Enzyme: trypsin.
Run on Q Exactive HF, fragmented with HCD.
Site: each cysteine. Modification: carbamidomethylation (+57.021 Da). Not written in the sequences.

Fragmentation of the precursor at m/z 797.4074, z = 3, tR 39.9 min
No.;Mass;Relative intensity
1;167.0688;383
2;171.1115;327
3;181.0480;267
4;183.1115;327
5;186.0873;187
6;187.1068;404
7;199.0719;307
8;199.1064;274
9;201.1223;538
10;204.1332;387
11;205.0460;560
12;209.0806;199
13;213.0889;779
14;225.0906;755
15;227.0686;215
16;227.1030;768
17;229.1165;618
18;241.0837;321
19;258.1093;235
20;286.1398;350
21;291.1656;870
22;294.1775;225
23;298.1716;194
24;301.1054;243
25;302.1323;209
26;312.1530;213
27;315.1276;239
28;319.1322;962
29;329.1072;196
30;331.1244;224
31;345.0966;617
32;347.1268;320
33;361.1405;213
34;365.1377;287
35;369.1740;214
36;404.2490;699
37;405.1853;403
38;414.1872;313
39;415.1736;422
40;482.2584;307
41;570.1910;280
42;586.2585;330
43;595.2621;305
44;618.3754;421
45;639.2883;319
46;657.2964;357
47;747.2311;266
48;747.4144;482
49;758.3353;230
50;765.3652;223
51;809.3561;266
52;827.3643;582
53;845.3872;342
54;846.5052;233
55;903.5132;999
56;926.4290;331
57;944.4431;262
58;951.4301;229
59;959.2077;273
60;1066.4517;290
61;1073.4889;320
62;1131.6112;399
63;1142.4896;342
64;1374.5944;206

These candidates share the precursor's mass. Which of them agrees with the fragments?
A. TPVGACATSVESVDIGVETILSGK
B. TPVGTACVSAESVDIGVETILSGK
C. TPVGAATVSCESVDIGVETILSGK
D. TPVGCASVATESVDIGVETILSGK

Option A.

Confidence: 0.98
Identified fragments:
- y2, 204.1332
- y3, 291.1656
- y4, 404.2490
- y6, 618.3754
- y7, 747.4144
- y8, 846.5052
- y9, 903.5132
- y11, 1131.6112
- b2, 199.1064
- b3, 298.1716
- b6, 586.2585
- b7, 657.2964
- b8, 758.3353
- b9, 845.3872
- b10, 944.4431
- b11, 1073.4889
- b14, 1374.5944
- y2-NH3, 187.1068
- b7-H2O, 639.2883
- b9-H2O, 827.3643
- b10-H2O, 926.4290
- b12-H2O, 1142.4896
- a2, 171.1115
- int DIG, 286.1398
- int SVD, 302.1323